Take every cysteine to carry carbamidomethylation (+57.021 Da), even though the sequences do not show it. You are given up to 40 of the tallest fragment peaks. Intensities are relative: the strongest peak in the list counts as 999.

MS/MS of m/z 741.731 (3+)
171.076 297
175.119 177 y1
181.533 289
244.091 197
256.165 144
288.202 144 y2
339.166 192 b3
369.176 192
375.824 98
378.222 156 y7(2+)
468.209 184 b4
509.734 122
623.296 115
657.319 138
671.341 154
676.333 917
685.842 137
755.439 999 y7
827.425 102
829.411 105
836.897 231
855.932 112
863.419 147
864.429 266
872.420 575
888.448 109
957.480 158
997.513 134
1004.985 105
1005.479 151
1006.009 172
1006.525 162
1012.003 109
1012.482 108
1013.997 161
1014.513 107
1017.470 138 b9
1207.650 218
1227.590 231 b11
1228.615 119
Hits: {"[-17.0265]-QLNELPDHSPLLQPGLAELR": 0.90}
Molecular formula: C99H159N27O31; Calculated monoisotopic mass: 2222.1695 Da; Matched intensity: 27%; Protein's organism: Mus musculus; Order taken from the database: Q1-N3, L5-S9, P10-L11, L12-Q13, P14-E18

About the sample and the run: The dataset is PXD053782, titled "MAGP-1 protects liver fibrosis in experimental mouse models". The biological material was derived from Mus musculus. Sample details: material: liver extracellular matrix scaffold; genotype: wild type (Mfap2+/+ littermate); treatment: carbon tetrachloride (CCl4) injection; time: 8 weeks of CCl4; extract: decellularized insoluble matrix, in-solution digest. Proteins were digested with trypsin. The spectra come from LTQ Orbitrap Elite, and fragmentation was by HCD.